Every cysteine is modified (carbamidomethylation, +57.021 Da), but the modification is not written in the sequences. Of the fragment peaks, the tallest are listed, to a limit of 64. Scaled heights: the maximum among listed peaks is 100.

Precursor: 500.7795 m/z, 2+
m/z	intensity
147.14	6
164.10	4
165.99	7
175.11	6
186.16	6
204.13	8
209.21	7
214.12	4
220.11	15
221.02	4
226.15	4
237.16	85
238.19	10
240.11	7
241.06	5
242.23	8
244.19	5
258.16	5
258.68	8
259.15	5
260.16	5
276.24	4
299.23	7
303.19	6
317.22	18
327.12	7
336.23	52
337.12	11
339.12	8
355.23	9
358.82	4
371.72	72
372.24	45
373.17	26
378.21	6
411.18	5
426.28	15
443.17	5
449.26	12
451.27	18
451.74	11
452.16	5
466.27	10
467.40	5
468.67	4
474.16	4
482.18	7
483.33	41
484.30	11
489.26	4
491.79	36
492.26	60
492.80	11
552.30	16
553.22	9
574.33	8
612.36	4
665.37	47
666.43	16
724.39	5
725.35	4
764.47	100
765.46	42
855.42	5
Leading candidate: VHVIYQNK
Conf.: high
Modifications: none | Elemental formula: C46H73N13O12 | Calculated mass: 999.5502 Da | Bonds covered: 6 of 7 | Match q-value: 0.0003 | Taxon: Prymnesium parvum | Precursor neutral mass: 999.544 Da | Residues the ladder does not order: Q6-N7
Explained peaks:
y(1) 147.14
a(2) 209.21
b(2)-NH3 220.11
b(2) 237.16
y(2)-NH3 244.19
b(3) 336.23
y(3)-NH3 372.24
b(4) 449.26
y(7)^2 451.27
precursor-H2O^2 492.26
y(4) 552.30
b(5) 612.36
y(5) 665.37
y(5) iso1 666.43
y(6) 764.47
y(6) iso1 765.46

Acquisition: Biological source: Prymnesium parvum. Conditions of this sample: strain: 12B1; material: lyophilized cell pellet; extract: tryptic peptides (urea/SDS lysate). Protease for the digest: trypsin. Precursors were fragmented using CID; instrument: Orbitrap Fusion. Expect fragment mass errors of up to 0.5 m/z.